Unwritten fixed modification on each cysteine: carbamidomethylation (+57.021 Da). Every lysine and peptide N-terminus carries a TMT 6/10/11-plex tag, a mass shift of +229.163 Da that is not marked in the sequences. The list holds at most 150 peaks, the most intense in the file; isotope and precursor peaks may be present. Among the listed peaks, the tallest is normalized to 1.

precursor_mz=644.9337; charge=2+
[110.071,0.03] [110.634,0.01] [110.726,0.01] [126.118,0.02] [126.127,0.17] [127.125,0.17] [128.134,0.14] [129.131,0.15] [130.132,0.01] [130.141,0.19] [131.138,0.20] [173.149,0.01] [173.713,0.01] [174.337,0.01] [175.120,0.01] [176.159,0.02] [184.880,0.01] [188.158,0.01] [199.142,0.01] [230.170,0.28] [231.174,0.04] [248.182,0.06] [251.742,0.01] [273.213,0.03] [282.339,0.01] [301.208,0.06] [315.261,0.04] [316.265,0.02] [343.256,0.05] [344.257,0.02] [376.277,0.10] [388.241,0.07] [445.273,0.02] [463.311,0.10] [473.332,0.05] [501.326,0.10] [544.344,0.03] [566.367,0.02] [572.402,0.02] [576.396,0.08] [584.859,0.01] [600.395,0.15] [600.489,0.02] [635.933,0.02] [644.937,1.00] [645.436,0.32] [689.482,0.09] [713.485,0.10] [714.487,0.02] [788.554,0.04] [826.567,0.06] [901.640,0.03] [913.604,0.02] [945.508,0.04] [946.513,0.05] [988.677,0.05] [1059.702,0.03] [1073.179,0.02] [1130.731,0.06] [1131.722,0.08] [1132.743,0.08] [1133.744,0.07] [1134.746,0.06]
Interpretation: ASLVLLSK
Match confidence: 99%
Runners-up: -
Modified residues: only the fixed ones | Calculated mass: 1287.8532 Da | Matched intensity: 80% | Backbone bonds with an ion: 7 of 7 | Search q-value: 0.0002 | Neutral mass: 1287.853 Da
Matched peaks: 644.94 parent++, 645.44 parent++ isotope, 230.17 cleaved tag, 131.14 reporter, 130.14 reporter, 126.13 reporter, 127.13 reporter, 129.13 reporter, 600.40 b4+, 128.13 reporter, 713.49 b5+, 376.28 y1+, 463.31 y2+, 501.33 b3+, 689.48 y4+, 576.40 y3+, 388.24 b2+, 826.57 b6+, 301.21 b1+, 473.33 a3+, 988.68 y7+, 788.55 y5+, 231.17 cleaved tag isotope, 901.64 y6+, 273.21 a1+, 572.40 a4+, 913.60 b7+, 714.49 b5+ isotope, 635.93 parent-H2O++, 126.12 reporter, 130.13 reporter

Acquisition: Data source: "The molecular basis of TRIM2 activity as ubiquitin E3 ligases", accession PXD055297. Organisms in this study: Homo sapiens and Mus musculus. Sample details: method: TMT isobaric labelling, high pH reversed-phase fractionation, nanoLC-MS/MS DDA; fraction: fraction 7. Protease used: trypsin. How were the ions fragmented? By HCD.